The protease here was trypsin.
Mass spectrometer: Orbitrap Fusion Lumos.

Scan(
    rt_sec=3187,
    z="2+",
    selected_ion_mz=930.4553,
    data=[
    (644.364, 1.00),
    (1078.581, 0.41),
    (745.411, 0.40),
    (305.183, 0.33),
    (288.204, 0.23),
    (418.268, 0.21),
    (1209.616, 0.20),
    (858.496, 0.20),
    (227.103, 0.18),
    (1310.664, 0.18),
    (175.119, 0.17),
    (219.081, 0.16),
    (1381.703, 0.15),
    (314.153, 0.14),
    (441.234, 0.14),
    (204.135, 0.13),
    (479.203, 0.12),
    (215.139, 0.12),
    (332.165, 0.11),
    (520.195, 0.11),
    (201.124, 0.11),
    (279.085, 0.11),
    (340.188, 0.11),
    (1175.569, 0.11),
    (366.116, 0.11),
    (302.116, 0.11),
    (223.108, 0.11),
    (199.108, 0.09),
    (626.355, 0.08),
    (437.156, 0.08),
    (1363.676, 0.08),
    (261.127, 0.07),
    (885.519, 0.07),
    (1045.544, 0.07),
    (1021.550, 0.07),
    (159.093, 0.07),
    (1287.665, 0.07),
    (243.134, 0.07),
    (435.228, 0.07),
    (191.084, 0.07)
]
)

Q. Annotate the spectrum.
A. 191.084 [int(SM-CO)], 199.108 [int(TP)], 201.124 [b2], 204.135 [y2], 215.139 [int(IT)], 219.081 [int(SM)], 227.103 [int(PE)], 243.134 [int(EI)], 279.085 [int(MM[+15.9949])], 305.183 [y3], 314.153 [b3-H2O], 332.165 [b3], 340.188 [int(PEI)], 366.116 [int(SMM[+15.9949])], 418.268 [y4], 435.228 [int(GYIT)], 437.156 [int(SMM[+15.9949]A)], 441.234 [int(ITPE)], 479.203 [b4], 626.355 [y6-H2O], 644.364 [y6], 745.411 [y7], 858.496 [y8], 1021.550 [y9], 1078.581 [y10], 1209.616 [y11], 1310.664 [y12], 1381.703 [y13]

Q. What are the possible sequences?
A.
1. ISMM[+15.9949]ATMGYITPEITGK | high, 99%